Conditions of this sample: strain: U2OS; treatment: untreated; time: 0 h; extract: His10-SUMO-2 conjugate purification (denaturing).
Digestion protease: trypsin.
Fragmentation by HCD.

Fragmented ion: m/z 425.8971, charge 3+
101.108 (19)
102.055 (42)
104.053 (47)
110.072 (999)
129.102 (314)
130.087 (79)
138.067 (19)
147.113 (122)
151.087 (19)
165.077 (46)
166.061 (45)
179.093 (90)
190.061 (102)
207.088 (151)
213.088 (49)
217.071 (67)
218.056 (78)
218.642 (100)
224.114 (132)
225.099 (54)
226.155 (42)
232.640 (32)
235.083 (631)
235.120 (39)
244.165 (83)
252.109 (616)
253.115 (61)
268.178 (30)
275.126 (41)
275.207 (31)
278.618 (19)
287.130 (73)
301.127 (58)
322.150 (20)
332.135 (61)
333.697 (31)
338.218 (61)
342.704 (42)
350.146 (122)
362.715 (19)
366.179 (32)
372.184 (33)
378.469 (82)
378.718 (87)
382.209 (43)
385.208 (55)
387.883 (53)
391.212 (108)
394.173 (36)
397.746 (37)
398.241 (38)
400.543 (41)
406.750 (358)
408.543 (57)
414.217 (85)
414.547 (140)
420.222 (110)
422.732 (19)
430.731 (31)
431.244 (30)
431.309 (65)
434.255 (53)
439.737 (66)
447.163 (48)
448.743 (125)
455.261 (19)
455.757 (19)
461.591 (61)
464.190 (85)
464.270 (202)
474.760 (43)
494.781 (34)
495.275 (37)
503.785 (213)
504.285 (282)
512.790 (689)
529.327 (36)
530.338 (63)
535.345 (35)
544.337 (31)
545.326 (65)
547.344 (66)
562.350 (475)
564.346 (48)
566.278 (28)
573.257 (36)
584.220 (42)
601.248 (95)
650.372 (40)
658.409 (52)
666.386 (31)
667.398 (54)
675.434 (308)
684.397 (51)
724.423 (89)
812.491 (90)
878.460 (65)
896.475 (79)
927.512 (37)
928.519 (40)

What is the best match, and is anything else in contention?
NHPDHLMRKK 0.99

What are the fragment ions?
y1 (147.11), y2 (275.21), y3 (431.31), y4 (562.35), y5 (675.43), y5^2+ (338.22), y6 (812.49), y6^2+ (406.75), y7 (927.51), y8^2+ (512.79), y9^3+ (387.88), b2 (252.11), b4 (464.19), b5 (601.25), b5^2+ (301.13), y1-18 (129.10), y1-17 (130.09), y4-18 (544.34), y4-17 (545.33), y5-17 (658.41), y6-17^2+ (398.24), y7-18^2+ (455.26), y8-18^2+ (503.79), b2-17 (235.08), b3-17 (332.14), b4-17 (447.16), b5-17 (584.22), a2 (224.11), a5 (573.26), p-17^3+ (420.22), int PD (213.09), int HP (235.12), int HPD (350.15), int DHL (366.18), int LMRK (529.33), K immonium (101.11), M immonium (104.05), H immonium (110.07), y7 isotope (928.52)